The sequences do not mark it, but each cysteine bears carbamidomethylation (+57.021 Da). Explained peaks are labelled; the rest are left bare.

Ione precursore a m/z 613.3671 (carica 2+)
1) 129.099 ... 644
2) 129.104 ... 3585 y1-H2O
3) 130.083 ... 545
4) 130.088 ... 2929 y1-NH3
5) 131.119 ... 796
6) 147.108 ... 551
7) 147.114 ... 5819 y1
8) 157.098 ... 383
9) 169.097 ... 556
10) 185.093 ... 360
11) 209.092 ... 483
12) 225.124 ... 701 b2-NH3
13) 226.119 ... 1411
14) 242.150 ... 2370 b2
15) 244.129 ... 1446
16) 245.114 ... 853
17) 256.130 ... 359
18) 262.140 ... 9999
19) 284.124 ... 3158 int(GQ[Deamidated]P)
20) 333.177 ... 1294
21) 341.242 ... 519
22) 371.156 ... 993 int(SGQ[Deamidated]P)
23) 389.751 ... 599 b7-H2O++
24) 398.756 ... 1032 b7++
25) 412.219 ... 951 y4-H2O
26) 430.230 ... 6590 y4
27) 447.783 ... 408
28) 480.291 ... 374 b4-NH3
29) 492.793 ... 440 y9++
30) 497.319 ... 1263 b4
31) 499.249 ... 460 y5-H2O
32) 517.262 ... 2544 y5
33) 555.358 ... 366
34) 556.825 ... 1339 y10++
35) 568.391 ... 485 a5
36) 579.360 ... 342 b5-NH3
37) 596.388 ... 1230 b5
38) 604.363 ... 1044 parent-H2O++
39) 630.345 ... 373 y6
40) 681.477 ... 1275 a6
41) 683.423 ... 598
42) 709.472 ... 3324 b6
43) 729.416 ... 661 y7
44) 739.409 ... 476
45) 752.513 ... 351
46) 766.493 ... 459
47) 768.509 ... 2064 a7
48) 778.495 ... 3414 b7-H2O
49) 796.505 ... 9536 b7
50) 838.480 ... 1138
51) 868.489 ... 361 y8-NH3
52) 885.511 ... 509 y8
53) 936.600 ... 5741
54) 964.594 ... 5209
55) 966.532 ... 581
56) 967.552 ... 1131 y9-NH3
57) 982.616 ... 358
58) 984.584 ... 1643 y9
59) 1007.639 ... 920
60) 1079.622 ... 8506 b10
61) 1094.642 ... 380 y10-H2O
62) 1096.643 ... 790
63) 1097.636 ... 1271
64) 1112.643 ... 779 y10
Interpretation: IQVRVLSGQ[Deamidated]PK
Assignment confidence: 0.60
Runners-up: QIVRVLSGQ[Deamidated]PK (confidence 0.05); QIVRVLSGPQ[Deamidated]K (confidence 0.05)
The peaks leave doubt about the order of one residue pair.

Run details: Sample from Homo sapiens. The sample: clinical group: histologically normal; time: adult; material: lung; extract: SDS-PAGE gel protein fractionation; method: gel fractionation, LTQ Orbitrap Elite; fraction: 21. The fragmentation method was HCD.